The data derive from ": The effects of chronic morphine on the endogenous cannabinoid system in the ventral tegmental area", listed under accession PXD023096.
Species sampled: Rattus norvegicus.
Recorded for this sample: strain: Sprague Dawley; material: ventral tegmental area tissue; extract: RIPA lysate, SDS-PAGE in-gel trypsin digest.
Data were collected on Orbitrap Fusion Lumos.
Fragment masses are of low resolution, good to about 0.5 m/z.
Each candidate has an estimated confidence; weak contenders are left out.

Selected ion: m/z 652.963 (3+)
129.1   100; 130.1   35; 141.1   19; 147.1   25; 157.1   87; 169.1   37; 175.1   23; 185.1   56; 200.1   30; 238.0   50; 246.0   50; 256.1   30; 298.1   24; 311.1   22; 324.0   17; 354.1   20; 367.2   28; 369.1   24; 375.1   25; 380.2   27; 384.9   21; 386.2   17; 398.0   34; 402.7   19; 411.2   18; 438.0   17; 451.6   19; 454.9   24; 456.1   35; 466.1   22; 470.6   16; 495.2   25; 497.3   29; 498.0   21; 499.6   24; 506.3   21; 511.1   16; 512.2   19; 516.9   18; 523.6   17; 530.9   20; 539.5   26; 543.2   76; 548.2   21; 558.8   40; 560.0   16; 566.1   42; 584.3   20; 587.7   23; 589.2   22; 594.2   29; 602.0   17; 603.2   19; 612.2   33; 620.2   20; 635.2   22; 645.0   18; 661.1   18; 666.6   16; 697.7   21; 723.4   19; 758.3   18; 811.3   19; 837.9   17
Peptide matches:
* SPAEAKS[Phospho]PAEAKS[Phospho]PAEVK: very strong, 99%
Modified residues: phosphorylation on S7 and phosphorylation on S13 | Molecular formula: C77H131N21O34P2 | Explained intensity: 32% | Bonds covered: 8 of 17 | Measured neutral mass: 1955.867 Da
Labelled peaks:
- y(1), 147.1
- a(2), 157.1
- b(2), 185.1
- b(3)-H2O, 238.0
- y(2), 246.0
- b(3), 256.1
- y(3), 375.1
- b(9)-H3PO4++, 411.2
- b(5)-H2O, 438.0
- b(5), 456.1
- y(5), 543.2
- b(6), 584.3
- y(6)-H3PO4, 612.2
- precursor-H3PO4+++, 620.2
- y(8)-H3PO4, 811.3